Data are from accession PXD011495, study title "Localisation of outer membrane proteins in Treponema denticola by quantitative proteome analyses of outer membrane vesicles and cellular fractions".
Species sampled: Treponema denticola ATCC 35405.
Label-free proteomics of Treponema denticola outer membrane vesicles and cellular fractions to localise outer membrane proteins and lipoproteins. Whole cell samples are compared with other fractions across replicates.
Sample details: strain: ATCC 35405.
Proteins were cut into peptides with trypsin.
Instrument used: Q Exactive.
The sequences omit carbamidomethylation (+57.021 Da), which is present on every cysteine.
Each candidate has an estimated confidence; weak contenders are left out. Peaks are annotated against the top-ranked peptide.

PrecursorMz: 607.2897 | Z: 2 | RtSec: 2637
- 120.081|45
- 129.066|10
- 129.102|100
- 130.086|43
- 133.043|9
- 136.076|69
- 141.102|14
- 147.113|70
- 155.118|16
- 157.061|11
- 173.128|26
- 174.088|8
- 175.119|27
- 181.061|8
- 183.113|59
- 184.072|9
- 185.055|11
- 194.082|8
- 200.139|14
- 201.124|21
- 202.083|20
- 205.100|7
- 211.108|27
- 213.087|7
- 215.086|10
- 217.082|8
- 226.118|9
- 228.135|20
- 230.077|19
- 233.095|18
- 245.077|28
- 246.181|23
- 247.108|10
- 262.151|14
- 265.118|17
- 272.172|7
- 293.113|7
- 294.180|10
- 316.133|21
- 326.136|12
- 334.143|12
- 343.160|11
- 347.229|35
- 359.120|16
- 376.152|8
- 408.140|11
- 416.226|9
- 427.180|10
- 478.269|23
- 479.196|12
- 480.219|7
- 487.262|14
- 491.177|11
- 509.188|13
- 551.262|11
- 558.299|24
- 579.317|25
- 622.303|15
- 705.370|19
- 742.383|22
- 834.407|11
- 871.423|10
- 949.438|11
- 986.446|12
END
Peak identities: {"147.11": "y1 +K", "246.18": "y2 +V", "347.23": "y3 +T", "478.27": "y4 +M", "579.32": "y5 +T", "742.38": "y6 +Y", "871.42": "y7 +E", "986.45": "y8 +D", "228.14": "b2 +LN", "343.16": "b3 +D", "129.10": "y1-H2O", "130.09": "y1-NH3", "211.11": "b2-NH3", "326.14": "b3-NH3", "200.14": "a2", "316.13": "internal TMT-H2O", "334.14": "internal TMT", "359.12": "internal NDE", "408.14": "internal DEY", "509.19": "internal DEYT", "136.08": "immonium Y"}
Possible peptides:
- LNDEYTMTVK - 99%
Chemical formula: C52H84N12O19S
Theoretical neutral mass: 1212.5696 Da
Precursor error: -3.9 ppm
Explained intensity: 48%
From protein: Peptidase T (pepT, Q73P74)
Residues: 102-111
Taxon: Treponema denticola
Measured neutral mass: 1212.565 Da
Residues the ladder does not order: L1-N2